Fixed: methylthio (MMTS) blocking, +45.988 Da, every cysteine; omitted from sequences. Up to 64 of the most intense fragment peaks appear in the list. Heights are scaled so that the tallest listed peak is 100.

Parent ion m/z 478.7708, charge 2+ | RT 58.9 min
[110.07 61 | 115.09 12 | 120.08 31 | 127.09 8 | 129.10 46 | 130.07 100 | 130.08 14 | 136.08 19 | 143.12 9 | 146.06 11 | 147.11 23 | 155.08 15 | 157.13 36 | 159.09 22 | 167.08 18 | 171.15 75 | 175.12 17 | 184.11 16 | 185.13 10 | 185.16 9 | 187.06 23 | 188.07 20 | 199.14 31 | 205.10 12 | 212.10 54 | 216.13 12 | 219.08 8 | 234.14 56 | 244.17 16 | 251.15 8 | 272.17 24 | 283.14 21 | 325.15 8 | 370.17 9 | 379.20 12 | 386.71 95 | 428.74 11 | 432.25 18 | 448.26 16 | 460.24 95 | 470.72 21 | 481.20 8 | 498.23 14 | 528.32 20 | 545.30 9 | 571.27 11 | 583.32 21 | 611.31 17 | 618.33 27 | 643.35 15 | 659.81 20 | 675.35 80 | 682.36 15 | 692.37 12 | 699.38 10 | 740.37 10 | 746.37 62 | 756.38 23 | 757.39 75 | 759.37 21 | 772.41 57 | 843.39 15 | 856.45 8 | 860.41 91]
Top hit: ALPGWSVAR
Confidence: secure, 98%
Formula: C44H69N13O11; Calculated monoisotopic mass: 955.5240 Da; Precursor mass error: +3.2 ppm; Explained intensity: 20%; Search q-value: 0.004; Organism: Rattus norvegicus
Marked peaks: 386.71 is y7++, 675.35 is y6+, 772.41 is y7+, 157.13 is a2+, 618.33 is y5+, 159.09 is immonium W, 432.25 is y4+, 175.12 is y1+, 185.13 is b2+

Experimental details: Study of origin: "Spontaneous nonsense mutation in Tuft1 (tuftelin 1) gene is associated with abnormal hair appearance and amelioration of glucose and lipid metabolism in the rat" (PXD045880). Origin (species): Rattus norvegicus. Proteins were proteolysed with trypsin. Mass spectrometer Orbitrap Exploris 480, fragmentation HCD.